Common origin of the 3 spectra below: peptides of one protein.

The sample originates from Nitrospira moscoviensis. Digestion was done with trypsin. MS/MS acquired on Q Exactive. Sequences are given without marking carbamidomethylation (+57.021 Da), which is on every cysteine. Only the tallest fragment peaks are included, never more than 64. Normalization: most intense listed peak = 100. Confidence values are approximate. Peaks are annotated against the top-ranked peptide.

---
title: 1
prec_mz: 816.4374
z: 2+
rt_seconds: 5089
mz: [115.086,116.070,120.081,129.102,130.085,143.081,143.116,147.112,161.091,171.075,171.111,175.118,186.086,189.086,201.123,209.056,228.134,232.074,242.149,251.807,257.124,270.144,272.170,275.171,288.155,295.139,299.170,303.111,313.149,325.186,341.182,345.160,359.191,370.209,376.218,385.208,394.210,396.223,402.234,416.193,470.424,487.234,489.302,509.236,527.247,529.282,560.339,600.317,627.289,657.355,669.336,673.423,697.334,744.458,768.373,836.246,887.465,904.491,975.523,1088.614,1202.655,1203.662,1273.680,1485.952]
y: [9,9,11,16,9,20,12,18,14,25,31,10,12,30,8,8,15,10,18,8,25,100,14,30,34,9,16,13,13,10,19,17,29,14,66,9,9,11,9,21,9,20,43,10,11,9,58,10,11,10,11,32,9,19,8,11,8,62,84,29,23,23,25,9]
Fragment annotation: 270.14 -> b3-H2O+; 975.52 -> y10+; 376.22 -> y4+; 904.49 -> y9+; 560.34 -> y6+; 489.30 -> y5+; 288.16 -> b3+; 673.42 -> y7+; 171.11 -> VA internal; 189.09 -> b2+; 275.17 -> y3+; 1088.61 -> y11+; 359.19 -> b4+; 171.08 -> b2-H2O+; 1273.68 -> y13+; 257.12 -> AAN internal; 1203.66 -> y12+ isotope; 1202.66 -> y12+; 416.19 -> LACA internal; 143.08 -> AA internal; 341.18 -> b4-H2O+; 744.46 -> y8+; 147.11 -> y1+; 242.15 -> VAA internal; 345.16 -> LAC internal; 299.17 -> ANL internal; 129.10 -> y1-H2O+; 228.13 -> NL internal; 370.21 -> AANL internal; 161.09 -> a2+; 303.11 -> ACA internal; 143.12 -> VA-CO internal; 186.09 -> AN internal; 527.25 -> b6-NH3+; 232.07 -> AC internal; 657.36 -> b7+; 115.09 -> AA-CO internal; 130.09 -> y1-NH3+; 201.12 -> y2-NH3+; 887.47 -> y9-NH3+
Proposed sequence: STVAANLACALALTGAK (prob. 0.99)

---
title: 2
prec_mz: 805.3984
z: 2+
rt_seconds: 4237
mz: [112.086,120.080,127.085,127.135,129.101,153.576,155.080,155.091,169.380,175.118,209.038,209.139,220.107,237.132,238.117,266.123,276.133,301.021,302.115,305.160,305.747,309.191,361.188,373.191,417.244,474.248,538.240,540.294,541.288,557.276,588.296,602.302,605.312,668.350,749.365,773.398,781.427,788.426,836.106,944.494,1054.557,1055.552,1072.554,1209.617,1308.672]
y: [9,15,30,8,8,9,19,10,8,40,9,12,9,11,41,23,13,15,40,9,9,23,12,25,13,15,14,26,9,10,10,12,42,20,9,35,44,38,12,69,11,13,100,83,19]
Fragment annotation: 1072.55 -> y8+; 1209.62 -> y9+; 944.49 -> y7+; 781.43 -> y6+; 605.31 -> y9++; 238.12 -> b3-CH4SO+; 175.12 -> y1+; 302.12 -> b3+; 773.40 -> precursor-CH4SO++; 127.09 -> a2+; 540.29 -> y4+; 266.12 -> HQ internal; 668.35 -> y5+; 1308.67 -> y10+; 155.08 -> b2+; 120.08 -> imm(F); 538.24 -> b5+; 602.30 -> b6-CH4SO+; 209.14 -> VH-CO internal; 237.13 -> VH internal; 305.16 -> y2-NH3+; 112.09 -> imm(R-NH3)
Proposed sequence: GPM(ox)VHQYLQAFFR (prob. 0.99)

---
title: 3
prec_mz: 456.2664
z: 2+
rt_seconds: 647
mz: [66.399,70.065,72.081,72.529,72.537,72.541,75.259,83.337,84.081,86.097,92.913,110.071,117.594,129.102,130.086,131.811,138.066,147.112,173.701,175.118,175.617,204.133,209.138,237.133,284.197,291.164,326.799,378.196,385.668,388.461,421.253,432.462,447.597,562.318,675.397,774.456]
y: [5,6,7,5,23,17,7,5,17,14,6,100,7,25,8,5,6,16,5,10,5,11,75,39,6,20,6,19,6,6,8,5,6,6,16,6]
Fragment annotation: 110.07 -> imm(H); 209.14 -> a2+; 237.13 -> b2+; 129.10 -> y1-H2O+; 291.16 -> y3+; 378.20 -> y4+; 84.08 -> imm(K-NH3); 147.11 -> y1+; 675.40 -> y7+; 86.10 -> imm(L/I); 204.13 -> y2+; 421.25 -> b4+; 130.09 -> y1-NH3+; 72.08 -> imm(V); 562.32 -> y6+; 284.20 -> VIA internal
Proposed sequence: HVIAISSGK (prob. 0.99)

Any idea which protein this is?
Iron-sulfur cluster carrier protein (mrp, A0A0K2GD16).

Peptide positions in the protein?
HVIAISSGK (24-32), STVAANLACALALTGAK (38-54), GPMVHQYLQAFFR (111-123).

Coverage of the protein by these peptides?
They account for 39 of the protein's 290 residues (13%).